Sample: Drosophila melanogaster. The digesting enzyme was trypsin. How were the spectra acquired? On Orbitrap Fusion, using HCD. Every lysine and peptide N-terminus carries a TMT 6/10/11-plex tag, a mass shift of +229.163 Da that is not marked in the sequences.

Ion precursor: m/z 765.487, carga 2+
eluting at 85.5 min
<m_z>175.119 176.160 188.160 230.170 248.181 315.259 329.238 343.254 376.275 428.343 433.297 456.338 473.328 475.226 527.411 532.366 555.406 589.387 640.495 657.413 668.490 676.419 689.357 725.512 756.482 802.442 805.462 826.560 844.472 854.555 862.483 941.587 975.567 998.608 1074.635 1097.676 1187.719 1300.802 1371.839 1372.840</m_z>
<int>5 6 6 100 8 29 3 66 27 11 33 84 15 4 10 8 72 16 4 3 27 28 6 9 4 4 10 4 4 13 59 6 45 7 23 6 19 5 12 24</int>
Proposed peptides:
- LLVIGESGVGK: almost certain, 99%
Modified residues: only the fixed ones | Formula: C64[13C]8H126N14[15N]2O19 | Calculated mass: 1528.9594 Da | Bonds covered: 10 of 10 | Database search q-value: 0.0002 | Taxon: Drosophila melanogaster | Residues the ladder does not order: none
Identified fragments: 230.170 whole tag | 315.259 a1 | 343.254 b1 | 376.275 y1 | 428.343 a2 | 433.297 y2 | 456.338 b2 | 527.411 a3 | 532.366 y3 | 555.406 b3 | 589.387 y4 | 640.495 a4 | 668.490 b4 | 676.419 y5 | 725.512 b5 | 756.482 p-H2O++ | 805.462 y6 | 826.560 a6 | 844.472 y7-H2O | 854.555 b6 | 862.483 y7 | 941.587 b7 | 975.567 y8 | 998.608 b8 | 1074.635 y9 | 1097.676 b9 | 1187.719 y10